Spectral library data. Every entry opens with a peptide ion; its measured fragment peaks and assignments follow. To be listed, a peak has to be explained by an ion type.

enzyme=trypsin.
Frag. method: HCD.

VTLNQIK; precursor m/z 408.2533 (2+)
BEGIN PEAKS
* mz:147.113 ab:115 annotation:y(1)
* mz:173.128 ab:545 annotation:a(2)
* mz:183.113 ab:83 annotation:b(2)-H2O
* mz:187.144 ab:193 annotation:internal TL-CO
* mz:197.128 ab:70 annotation:internal TL-H2O
* mz:201.123 ab:266 annotation:b(2)
* mz:214.154 ab:35 annotation:internal QI-CO
* mz:215.138 ab:87 annotation:internal TL
* mz:228.133 ab:91 annotation:internal LN
* mz:242.149 ab:15 annotation:internal QI
* mz:242.185 ab:12 annotation:y(2)-H2O
* mz:243.108 ab:325 annotation:internal NQ
* mz:260.196 ab:125 annotation:y(2)
* mz:308.195 ab:16 annotation:y(5)++
* mz:311.171 ab:15 annotation:internal TLN-H2O
* mz:329.179 ab:63 annotation:internal TLN
* mz:356.192 ab:512 annotation:internal LNQ
* mz:370.244 ab:96 annotation:y(3)-H2O
* mz:371.227 ab:131 annotation:y(3)-NH3
* mz:388.254 ab:128 annotation:y(3)
* mz:399.251 ab:11 annotation:precursor-H2O++
* mz:457.239 ab:211 annotation:internal TLNQ
* mz:485.271 ab:123 annotation:y(4)-NH3
* mz:502.297 ab:520 annotation:y(4)
* mz:598.358 ab:48 annotation:y(5)-NH3
* mz:615.381 ab:999 annotation:y(5)
* mz:698.420 ab:52 annotation:y(6)-H2O
* mz:716.428 ab:968 annotation:y(6)
END PEAKS
Estimated confidence: high, 99%

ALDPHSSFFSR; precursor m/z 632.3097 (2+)
BEGIN PEAKS
* mz:157.133 ab:190 annotation:a(2)
* mz:175.118 ab:189 annotation:y(1)
* mz:185.128 ab:178 annotation:b(2)
* mz:207.123 ab:46 annotation:internal PH-CO
* mz:213.086 ab:80 annotation:internal DP
* mz:225.099 ab:45 annotation:internal HS
* mz:235.119 ab:454 annotation:internal PH
* mz:300.154 ab:174 annotation:b(3)
* mz:322.151 ab:46 annotation:internal PHS
* mz:326.170 ab:63 annotation:internal LDP
* mz:425.202 ab:95 annotation:y(7)-H2O++
* mz:434.208 ab:666 annotation:y(7)++
* mz:473.732 ab:163 annotation:y(8)-H2O++
* mz:482.733 ab:524 annotation:y(8)++
* mz:483.236 ab:527 annotation:y(8)++ iso1
* mz:643.317 ab:195 annotation:y(5)
* mz:712.344 ab:75 annotation:y(6)-H2O
* mz:730.349 ab:999 annotation:y(6)
* mz:867.416 ab:233 annotation:y(7)
* mz:964.464 ab:413 annotation:y(8)
END PEAKS
Estimated confidence: high, 99%

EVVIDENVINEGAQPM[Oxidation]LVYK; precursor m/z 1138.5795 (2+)
BEGIN PEAKS
* mz:147.113 ab:101 annotation:y(1)
* mz:201.124 ab:230 annotation:a(2)
* mz:229.118 ab:512 annotation:b(2)
* mz:244.092 ab:42 annotation:internal EN
* mz:245.096 ab:111 annotation:internal PM[Oxidation]
* mz:310.176 ab:516 annotation:y(2)
* mz:328.186 ab:624 annotation:b(3)
* mz:343.160 ab:54 annotation:internal ENV
* mz:358.177 ab:140 annotation:internal PM[Oxidation]L
* mz:359.120 ab:118 annotation:internal DEN
* mz:409.245 ab:153 annotation:y(3)
* mz:423.258 ab:46 annotation:b(4)-H2O
* mz:441.271 ab:49 annotation:b(4)
* mz:457.247 ab:230 annotation:internal PM[Oxidation]LV
* mz:458.190 ab:167 annotation:internal DENV
* mz:472.206 ab:98 annotation:internal IDEN
* mz:522.332 ab:50 annotation:y(4)
* mz:538.291 ab:39 annotation:b(5)-H2O
* mz:556.304 ab:102 annotation:b(5)
* mz:620.312 ab:48 annotation:internal PM[Oxidation]LVY
* mz:667.333 ab:139 annotation:b(6)-H2O
* mz:685.343 ab:103 annotation:b(6)
* mz:702.420 ab:520 annotation:y(6)-CH4SO
* mz:766.417 ab:999 annotation:y(6)
* mz:782.365 ab:129 annotation:b(7)-NH3
* mz:799.380 ab:188 annotation:b(7)
* mz:877.449 ab:125 annotation:y(7)-NH3
* mz:880.448 ab:209 annotation:b(8)-H2O
* mz:898.446 ab:269 annotation:b(8)
* mz:965.511 ab:50 annotation:y(8)
* mz:1022.534 ab:286 annotation:y(9)
* mz:1087.576 ab:54 annotation:y(10)-CH4SO
* mz:1151.576 ab:137 annotation:y(10)
* mz:1265.622 ab:379 annotation:y(11)
* mz:1314.706 ab:174 annotation:y(12)-CH4SO
* mz:1361.678 ab:46 annotation:y(12)-NH3
* mz:1378.706 ab:324 annotation:y(12)
* mz:1379.708 ab:353 annotation:y(12) iso1
* mz:1527.809 ab:48 annotation:y(14)-CH4SO
* mz:1591.799 ab:96 annotation:y(14)
* mz:1835.882 ab:94 annotation:y(16)
END PEAKS
Estimated confidence: high, 99%